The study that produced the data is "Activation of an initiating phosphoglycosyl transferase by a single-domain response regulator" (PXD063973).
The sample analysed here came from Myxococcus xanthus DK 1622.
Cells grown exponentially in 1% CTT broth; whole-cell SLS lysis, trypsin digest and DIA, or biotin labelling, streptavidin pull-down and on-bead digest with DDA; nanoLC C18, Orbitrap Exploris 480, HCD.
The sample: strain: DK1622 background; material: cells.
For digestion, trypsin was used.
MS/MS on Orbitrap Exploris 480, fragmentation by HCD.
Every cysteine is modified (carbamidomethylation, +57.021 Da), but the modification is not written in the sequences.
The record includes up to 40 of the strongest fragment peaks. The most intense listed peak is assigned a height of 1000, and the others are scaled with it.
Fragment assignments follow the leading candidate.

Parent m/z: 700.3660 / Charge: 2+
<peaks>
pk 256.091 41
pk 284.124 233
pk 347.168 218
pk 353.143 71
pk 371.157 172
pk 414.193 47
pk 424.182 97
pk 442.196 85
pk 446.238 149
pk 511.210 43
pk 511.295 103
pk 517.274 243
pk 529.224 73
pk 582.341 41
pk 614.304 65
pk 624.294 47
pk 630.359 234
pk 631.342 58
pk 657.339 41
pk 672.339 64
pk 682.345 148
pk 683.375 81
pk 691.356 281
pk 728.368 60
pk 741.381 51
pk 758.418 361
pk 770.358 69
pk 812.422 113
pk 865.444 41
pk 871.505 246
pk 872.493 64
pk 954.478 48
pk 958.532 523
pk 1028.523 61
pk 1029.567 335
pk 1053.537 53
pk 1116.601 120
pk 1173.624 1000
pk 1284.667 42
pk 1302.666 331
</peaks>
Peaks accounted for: y3 347.168 | y4 446.238 | y5 517.274 | y6 630.359 | y7 758.418 | y8 871.505 | y9 958.532 | y10 1029.567 | y11 1116.601 | y12 1173.624 | y13 1302.666 | b3 284.124 | b4 371.157 | b5 442.196 | b6 529.224 | b8 770.358 | b10 954.478 | y7-NH3 741.381 | y13-H2O 1284.667 | b4-H2O 353.143 | b5-H2O 424.182 | b6-H2O 511.210 | b7-H2O 624.294 | b9-H2O 865.444 | prec-H2O²⁺ 691.356
Sequence: PEGSASLQLAVGDR
Posterior probability: 90%
Molecular formula: C58H98N18O22 | Calculated monoisotopic mass: 1398.7103 Da | Precursor mass error: +5.1 ppm | Source protein: Transcriptional regulator CarD (carD, Q1D0R2) | Residues: 2-15 | Order not shown by the fragments: G12-R14